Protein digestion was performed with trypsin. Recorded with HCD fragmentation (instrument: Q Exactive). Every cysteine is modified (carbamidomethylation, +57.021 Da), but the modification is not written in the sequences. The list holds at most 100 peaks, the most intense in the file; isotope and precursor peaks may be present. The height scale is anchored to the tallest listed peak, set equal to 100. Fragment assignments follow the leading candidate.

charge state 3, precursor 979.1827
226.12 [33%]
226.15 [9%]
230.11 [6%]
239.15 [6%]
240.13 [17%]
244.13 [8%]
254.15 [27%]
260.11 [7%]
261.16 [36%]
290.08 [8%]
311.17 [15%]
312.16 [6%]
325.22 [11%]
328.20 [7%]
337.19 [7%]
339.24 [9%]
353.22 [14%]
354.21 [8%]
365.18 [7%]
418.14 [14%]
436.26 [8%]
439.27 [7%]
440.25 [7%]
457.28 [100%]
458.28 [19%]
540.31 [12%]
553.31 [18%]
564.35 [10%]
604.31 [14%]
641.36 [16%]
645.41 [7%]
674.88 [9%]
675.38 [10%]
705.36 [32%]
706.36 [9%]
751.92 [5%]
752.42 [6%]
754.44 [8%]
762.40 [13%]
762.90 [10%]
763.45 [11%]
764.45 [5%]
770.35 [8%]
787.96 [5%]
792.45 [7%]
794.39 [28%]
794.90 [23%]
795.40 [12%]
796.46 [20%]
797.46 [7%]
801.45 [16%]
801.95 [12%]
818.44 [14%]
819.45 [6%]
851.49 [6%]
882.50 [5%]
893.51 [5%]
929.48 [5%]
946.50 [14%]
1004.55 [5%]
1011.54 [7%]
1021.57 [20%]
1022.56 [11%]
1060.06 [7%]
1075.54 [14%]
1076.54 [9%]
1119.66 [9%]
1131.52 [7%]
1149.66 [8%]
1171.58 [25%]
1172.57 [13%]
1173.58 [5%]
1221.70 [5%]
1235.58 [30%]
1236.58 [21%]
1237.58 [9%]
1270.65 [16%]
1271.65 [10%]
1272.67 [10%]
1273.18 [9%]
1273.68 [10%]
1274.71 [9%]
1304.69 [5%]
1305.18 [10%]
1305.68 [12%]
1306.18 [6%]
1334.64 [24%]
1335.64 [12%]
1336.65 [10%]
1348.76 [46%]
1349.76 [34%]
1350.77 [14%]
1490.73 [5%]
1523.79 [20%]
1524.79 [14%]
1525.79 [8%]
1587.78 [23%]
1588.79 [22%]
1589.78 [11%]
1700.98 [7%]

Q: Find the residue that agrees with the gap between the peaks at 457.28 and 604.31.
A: A residue mass of 147.04, that of methionine (M) with oxidation, matches the observed gap of 147.03.

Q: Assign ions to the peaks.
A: 261.16 y2, 457.28 y4, 604.31 y5, 705.36 y6, 818.44 y7, 946.50 y8, 1075.54 y9, 1235.58 y10, 1334.64 y11, 1490.73 y13, 1587.78 y14, 794.39 y14^2+, 328.20 b3, 553.31 b5, 763.45 b7, 1119.66 b10, 1348.76 b12, 674.88 b12^2+, 751.92 b14^2+, 801.45 b15^2+, 1700.98 b16, 244.13 y2-NH3, 439.27 y4-H2O, 440.25 y4-NH3, 540.31 y5-CH4SO, 641.36 y6-CH4SO, 754.44 y7-CH4SO, 882.50 y8-CH4SO, 929.48 y8-NH3, 1011.54 y9-CH4SO, 1171.58 y10-CH4SO, 1270.65 y11-CH4SO, 1523.79 y14-CH4SO, 762.40 y14-CH4SO^2+, 311.17 b3-NH3, 792.45 b15-H2O^2+, 226.12 internal-PQ, 226.15 internal-KP, 230.11 internal-TQ, 254.15 internal-PGV, 260.11 internal-VC, 290.08 internal-CE, 339.24 internal-PIK, 353.22 internal-PGVV, 354.21 internal-QKP, 418.14 internal-CEQ, 436.26 internal-PQPI, 564.35 internal-PQPIK, 458.28 y4 isotope, 675.38 b12^2+ isotope, 706.36 y6 isotope, 752.42 b14^2+ isotope, 762.90 y14-CH4SO^2+ isotope, 764.45 b7 isotope, 794.90 y14^2+ isotope, 795.40 y14^2+ 2nd isotope, 801.95 b15^2+ isotope, 819.45 y7 isotope, 1076.54 y9 isotope, 1172.57 y10-CH4SO isotope, 1173.58 y10-CH4SO 2nd isotope, 1236.58 y10 isotope, 1237.58 y10 2nd isotope, 1271.65 y11-CH4SO isotope, 1335.64 y11 isotope, 1336.65 y11 2nd isotope, 1349.76 b12 isotope, 1350.77 b12 2nd isotope, 1524.79 y14-CH4SO isotope, 1525.79 y14-CH4SO 2nd isotope, 1588.79 y14 isotope, 1589.78 y14 2nd isotope

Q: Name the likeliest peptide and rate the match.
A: AQKPQPIKVETQPGVVCEQITM[Oxidation]PVNK
Conf.: 99%
Other possibilities: none

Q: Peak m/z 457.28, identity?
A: For m/z 457.28, the assignment is y4: the last 4 residues (PVNK), charge 1+.

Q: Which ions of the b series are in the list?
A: b3, b5, b7, b10, b12, b14, b15 and b16.